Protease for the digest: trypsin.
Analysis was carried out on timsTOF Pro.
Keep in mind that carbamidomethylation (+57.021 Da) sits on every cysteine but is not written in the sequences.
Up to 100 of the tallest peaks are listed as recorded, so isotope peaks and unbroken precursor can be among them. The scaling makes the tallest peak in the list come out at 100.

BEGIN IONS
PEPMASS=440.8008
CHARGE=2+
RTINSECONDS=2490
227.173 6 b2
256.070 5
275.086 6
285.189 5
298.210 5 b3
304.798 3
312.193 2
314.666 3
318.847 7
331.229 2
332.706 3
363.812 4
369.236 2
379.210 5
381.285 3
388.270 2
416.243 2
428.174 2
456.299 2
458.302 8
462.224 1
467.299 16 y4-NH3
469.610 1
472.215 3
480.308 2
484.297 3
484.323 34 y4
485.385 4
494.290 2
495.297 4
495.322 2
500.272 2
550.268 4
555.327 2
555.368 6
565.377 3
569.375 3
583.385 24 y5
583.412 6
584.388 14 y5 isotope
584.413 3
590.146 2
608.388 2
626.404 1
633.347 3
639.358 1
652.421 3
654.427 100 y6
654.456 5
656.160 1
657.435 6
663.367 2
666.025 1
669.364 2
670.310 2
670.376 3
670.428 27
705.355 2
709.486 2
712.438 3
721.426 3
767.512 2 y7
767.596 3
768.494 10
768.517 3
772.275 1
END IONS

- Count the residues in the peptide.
  The peptide is 8 residues long.

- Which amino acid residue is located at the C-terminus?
  Residue: arginine (R).

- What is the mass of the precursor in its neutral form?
  Applying (m/z − 1.00728) × 2 yields 879.587 Da.

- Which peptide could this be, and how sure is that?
  LIAVPVLR
How sure: confident

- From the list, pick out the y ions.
  y4, y5, y6 and y7.